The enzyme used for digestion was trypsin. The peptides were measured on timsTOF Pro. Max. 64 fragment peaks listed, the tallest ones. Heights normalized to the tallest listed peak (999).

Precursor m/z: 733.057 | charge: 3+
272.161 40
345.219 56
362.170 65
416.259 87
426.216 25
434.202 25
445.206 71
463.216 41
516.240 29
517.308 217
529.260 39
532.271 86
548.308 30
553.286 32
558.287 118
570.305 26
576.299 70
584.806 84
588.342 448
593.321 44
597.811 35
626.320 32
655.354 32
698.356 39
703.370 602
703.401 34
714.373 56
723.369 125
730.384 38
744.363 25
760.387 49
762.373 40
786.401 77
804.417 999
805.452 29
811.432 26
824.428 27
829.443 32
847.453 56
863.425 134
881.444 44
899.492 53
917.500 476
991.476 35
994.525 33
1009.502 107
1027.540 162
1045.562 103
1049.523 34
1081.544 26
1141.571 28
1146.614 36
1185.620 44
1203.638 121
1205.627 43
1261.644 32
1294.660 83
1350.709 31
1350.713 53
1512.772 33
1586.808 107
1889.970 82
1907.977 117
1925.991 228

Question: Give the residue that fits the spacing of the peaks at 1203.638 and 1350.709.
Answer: A residue mass of 147.068, that of phenylalanine (F), matches the observed gap of 147.071.

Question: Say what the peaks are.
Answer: 345.22 -> y3 +AVR | 416.26 -> y4 +A | 517.31 -> y5 +T | 588.34 -> y6 +A | 703.37 -> y7 +D | 804.42 -> y8 +T | 917.50 -> y9 +L | 1045.56 -> y10 +Q | 1146.61 -> y11 +T | 1203.64 -> y12 +G | 1350.71 -> y13 +F | 1925.99 -> y18 | 272.16 -> b3 +SLA | 532.27 -> b5 +PY | 847.45 -> b8 +TTL | 994.53 -> b9 +F | 786.40 -> y8-H2O | 899.49 -> y9-H2O | 1027.54 -> y10-H2O | 1185.62 -> y12-H2O | 593.32 -> y12-H2O^2 | 824.43 -> y16-H2O^2 | 1907.98 -> y18-H2O | 829.44 -> b8-H2O | 362.17 -> internal PYT | 434.20 -> internal FGTQ | 463.22 -> internal PYTT | 576.30 -> internal PYTTL | 723.37 -> internal PYTTLF

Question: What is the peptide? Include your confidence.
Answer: SLAPYTTLFGTQLTDATAAVR (confidence 0.99)

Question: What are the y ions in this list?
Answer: y3, y4, y5, y6, y7, y8, y9, y10, y11, y12, y13 and y18.

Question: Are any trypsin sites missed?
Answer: No.

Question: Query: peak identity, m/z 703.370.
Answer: That's y7 at m/z 703.370, in other words the last 7 residues (DATAAVR), charge 1+.

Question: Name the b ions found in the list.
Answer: b3, b5, b8 and b9.